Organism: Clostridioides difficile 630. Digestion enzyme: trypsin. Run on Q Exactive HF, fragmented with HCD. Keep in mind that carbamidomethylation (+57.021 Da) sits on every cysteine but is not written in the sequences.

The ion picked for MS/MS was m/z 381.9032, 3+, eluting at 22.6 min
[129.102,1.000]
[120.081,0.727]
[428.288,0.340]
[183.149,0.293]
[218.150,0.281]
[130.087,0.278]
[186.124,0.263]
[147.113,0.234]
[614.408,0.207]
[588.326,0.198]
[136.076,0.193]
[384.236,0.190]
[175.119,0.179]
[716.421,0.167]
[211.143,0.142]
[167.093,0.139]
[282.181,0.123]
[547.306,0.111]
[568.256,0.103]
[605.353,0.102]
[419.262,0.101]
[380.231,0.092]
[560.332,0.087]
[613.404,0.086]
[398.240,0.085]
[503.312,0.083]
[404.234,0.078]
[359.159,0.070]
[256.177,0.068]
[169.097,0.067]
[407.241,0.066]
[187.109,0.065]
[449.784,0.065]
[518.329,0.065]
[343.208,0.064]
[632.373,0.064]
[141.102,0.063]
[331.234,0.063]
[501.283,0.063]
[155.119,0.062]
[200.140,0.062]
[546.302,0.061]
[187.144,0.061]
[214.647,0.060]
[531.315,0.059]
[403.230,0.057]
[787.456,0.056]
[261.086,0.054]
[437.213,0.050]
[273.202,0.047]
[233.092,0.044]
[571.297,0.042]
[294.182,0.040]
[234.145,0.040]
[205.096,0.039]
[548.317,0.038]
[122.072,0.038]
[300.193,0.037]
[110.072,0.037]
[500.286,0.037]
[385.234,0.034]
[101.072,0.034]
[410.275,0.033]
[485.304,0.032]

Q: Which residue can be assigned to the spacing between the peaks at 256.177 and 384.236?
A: The two peaks differ by 128.059; this matches glutamine (Q), residue mass 128.059.

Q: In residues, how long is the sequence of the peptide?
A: 10 residues long.

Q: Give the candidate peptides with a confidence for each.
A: RVQFGKPIAK
Assignment confidence: confident

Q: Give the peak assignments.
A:
101.072,Q immonium
120.081,b2-NH3++
129.102,y1-H2O
130.087,y1-NH3
147.113,y1
200.140,y2-H2O
214.647,y4++
218.150,y2
256.177,b2
282.181,PIA internal
331.234,y3
384.236,b3
398.240,b7-H2O++
407.241,b7++
410.275,y4-H2O
428.288,y4
560.332,a5
571.297,b5-NH3
588.326,b5
613.404,y6
716.421,b6